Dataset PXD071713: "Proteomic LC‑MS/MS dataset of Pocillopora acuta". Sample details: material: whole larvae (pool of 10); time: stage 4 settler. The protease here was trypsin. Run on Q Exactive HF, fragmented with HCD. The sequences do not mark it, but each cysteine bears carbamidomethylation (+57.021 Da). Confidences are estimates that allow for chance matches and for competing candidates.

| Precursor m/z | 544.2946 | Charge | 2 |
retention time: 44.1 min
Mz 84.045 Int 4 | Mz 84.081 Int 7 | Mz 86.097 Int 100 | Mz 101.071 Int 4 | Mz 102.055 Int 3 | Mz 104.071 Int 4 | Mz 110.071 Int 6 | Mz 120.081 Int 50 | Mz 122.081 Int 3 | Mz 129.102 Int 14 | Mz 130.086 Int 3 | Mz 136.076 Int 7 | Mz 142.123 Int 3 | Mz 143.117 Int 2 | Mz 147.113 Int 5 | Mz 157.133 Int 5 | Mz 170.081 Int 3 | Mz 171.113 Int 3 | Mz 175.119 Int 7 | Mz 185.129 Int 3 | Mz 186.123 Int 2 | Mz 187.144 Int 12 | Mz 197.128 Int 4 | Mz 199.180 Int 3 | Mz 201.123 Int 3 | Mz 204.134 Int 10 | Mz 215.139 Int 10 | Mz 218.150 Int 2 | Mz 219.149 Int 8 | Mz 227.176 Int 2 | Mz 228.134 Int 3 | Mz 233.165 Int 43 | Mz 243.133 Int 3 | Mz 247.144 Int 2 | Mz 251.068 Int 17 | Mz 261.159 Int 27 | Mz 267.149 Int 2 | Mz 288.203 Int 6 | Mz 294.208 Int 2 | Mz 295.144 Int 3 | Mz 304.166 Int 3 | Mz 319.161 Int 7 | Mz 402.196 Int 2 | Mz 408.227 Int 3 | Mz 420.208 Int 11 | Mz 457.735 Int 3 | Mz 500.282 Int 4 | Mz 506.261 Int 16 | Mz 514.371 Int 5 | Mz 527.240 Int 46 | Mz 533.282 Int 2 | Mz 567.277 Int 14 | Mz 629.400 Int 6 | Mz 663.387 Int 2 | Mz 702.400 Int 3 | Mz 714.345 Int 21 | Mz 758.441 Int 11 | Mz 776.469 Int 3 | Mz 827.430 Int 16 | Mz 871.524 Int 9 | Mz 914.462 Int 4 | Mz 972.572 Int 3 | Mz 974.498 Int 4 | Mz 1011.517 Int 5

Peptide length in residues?
Residues: 9.

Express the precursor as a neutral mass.
Using (m/z − 1.00728) × 2, the mass is 1086.575 Da.

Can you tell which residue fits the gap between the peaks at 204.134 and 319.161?
The gap amounts to 115.027; the matching residue is aspartate (D) at residue mass 115.027.

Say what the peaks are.
147.113 → y1 +K
204.134 → y2 +G
319.161 → y3 +D
420.208 → y4 +T
567.277 → y5 +F
714.345 → y6 +F
827.430 → y7 +I
974.498 → y8 +F
261.159 → b2 +LF
129.102 → y1-H2O
130.086 → y1-NH3
186.123 → y2-H2O
402.196 → y4-H2O
233.165 → a2
267.149 → int. FF-CO
295.144 → int. FF
408.227 → int. FIF
84.081 → K-NH3 immonium
86.097 → L/I immonium
120.081 → F immonium

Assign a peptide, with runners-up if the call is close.
LFIFFTDGK
Probability correct: 99%

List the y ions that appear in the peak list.
y1, y2, y3, y4, y5, y6, y7 and y8.

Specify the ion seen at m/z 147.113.
The m/z 147.113 peak is y1, meaning the last residue (K), charge 1+.

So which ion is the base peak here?
The peak at m/z 86.097 belongs to L/I immonium, i.e. the immonium ion of leucine or isoleucine.